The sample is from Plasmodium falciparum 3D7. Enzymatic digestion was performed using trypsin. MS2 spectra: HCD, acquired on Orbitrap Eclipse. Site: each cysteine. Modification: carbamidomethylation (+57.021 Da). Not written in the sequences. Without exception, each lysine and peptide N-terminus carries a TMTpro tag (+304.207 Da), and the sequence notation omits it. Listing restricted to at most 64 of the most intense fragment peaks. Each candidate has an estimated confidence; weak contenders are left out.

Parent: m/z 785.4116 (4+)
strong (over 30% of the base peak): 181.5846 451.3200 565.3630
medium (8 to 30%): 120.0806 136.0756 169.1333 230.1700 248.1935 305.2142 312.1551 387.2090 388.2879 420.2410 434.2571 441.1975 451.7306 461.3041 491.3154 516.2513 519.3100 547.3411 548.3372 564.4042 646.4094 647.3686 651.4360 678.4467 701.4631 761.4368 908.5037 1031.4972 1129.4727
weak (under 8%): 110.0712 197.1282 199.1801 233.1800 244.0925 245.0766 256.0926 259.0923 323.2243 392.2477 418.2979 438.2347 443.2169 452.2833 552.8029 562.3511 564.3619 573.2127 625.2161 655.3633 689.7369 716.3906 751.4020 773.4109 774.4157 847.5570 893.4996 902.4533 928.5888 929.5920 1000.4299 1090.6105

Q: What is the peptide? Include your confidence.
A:
#1 DVQS(ph)GEEIIGLIDDDNINLHLK (99%)

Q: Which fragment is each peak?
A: y1 = 451.3200, whole tag = 305.2142, y2 = 564.4042, y3 = 701.4631, b1 = 420.2410, b7-H3PO4 = 1031.4972, b2 = 519.3100, b3 = 647.3686, b7 = 1129.4727, a2 = 491.3154, Imm-H = 110.0712, b4-H3PO4 = 716.3906, y5 iso1 = 929.5920, b6-H3PO4 = 902.4533, y5 = 928.5888, a1 = 392.2477, b6 = 1000.4299, b5-H3PO4 = 773.4109

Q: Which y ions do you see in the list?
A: y1, y2, y3 and y5.